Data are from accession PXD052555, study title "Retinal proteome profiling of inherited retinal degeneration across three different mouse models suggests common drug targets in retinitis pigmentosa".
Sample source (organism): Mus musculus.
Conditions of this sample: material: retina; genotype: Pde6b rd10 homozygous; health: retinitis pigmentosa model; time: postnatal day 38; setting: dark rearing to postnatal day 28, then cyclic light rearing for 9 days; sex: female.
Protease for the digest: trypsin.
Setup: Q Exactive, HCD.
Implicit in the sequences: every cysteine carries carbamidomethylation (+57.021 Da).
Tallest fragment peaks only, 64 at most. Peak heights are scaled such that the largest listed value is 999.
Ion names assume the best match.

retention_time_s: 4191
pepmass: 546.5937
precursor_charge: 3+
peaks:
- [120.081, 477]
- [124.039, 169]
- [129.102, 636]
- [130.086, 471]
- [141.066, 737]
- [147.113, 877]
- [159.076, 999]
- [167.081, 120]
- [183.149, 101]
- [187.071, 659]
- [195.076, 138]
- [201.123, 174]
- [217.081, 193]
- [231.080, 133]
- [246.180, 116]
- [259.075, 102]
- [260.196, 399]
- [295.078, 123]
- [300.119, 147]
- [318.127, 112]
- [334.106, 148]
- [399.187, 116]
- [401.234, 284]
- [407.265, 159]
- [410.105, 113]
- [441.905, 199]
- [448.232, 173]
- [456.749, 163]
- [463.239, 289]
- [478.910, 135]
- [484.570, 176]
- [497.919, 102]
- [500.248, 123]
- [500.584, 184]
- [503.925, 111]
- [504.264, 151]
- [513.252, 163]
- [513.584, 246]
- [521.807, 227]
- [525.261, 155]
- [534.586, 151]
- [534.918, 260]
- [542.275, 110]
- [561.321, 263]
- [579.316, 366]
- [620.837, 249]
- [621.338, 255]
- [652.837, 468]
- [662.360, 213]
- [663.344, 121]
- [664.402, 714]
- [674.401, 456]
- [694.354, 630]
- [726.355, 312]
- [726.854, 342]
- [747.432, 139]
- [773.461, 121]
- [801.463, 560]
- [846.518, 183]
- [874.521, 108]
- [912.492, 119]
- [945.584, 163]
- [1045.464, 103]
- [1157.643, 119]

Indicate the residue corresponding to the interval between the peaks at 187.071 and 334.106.
Delta = 147.035; match: methionine (M) with oxidation (residue mass 147.035).

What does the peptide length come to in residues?
14 amino acid residues.

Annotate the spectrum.
mz,ion
159.076,a2
147.113,y1
664.402,y6
187.071,b2
129.102,y1-H2O
694.354,y12-CH4SO 2+
801.463,y7
120.081,imm F
130.086,y1-NH3
652.837,y11 2+
260.196,y2
579.316,y10 2+
726.854,y12 2+ iso1
726.355,y12 2+
401.234,y7 2+
621.338,y11-CH4SO 2+ iso1
620.837,y11-CH4SO 2+
521.807,y9 2+
484.570,y12 3+
201.123,int(SL)
456.749,y8-NH3 2+
407.265,y3
525.261,precursor-CH4SO 3+
334.106,b3
295.078,int(M(ox)M(ox))
912.492,y8-NH3
410.105,int(M(ox)M(ox)D)

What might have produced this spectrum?
GEM(ox)M(ox)DLQHGSLFLK (confidence 99%)